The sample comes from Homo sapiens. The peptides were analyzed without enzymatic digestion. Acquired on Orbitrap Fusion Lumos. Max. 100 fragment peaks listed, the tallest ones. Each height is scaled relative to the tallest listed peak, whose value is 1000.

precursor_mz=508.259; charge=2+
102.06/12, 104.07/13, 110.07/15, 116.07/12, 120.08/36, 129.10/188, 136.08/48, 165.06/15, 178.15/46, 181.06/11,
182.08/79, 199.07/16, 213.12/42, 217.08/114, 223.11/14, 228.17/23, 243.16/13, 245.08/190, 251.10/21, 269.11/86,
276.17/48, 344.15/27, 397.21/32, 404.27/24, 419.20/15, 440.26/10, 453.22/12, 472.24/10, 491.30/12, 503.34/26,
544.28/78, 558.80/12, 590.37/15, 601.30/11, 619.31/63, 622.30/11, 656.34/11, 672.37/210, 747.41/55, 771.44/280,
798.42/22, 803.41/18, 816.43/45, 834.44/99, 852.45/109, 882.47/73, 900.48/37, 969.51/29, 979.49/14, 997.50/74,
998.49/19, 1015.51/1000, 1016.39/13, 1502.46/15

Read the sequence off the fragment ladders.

For the precursor at m/z 508.259 in charge state 2+, the neutral mass is 1014.503 Da.

From the C-terminus, the y series, with water plus one proton (19.018) as its origin:
y1 182.08: +163.06 = Y
y2 269.11: +87.03 = S
y3 397.21: +128.10 = K
y4 544.28: +147.07 = F
y5 672.37: +128.09 = K
y6 771.44: +99.07 = V
y7 900.48: +129.04 = E
From the last y ion up to MH+: 115.03 = D

Series: b; read from: N-terminus; start: a proton (1.007):
b2 245.08: +244.07 = a gap that fits D + E, or M(+15.99) + P (order open)
b3 344.15: +99.07 = V
b4 472.24: +128.09 = K
b5 619.31: +147.07 = F
b6 747.41: +128.10 = K
b7 834.44: +87.03 = S
Subtract the last b ion from the whole peptide (MH+, less water): 163.06 = Y

For the matched peptide, DEVKFKSY, the calculated mass is 1014.502 Da.

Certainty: 99%
Identified fragments: 102.06 (imm(E)) | 120.08 (imm(F)) | 136.08 (imm(Y)) | 182.08 (y1) | 217.08 (a2) | 228.17 (int(VK)) | 245.08 (b2) | 251.10 (y2-H2O) | 269.11 (y2) | 276.17 (int(KF)) | 344.15 (b3) | 397.21 (y3) | 404.27 (int(KFK)) | 472.24 (b4) | 491.30 (int(KFKS)) | 503.34 (int(VKFK)) | 544.28 (y4) | 601.30 (b5-H2O) | 619.31 (b5) | 672.37 (y5) | 747.41 (b6) | 771.44 (y6) | 816.43 (b7-H2O) | 834.44 (b7) | 882.47 (y7-H2O) | 900.48 (y7) | 1015.51 (p)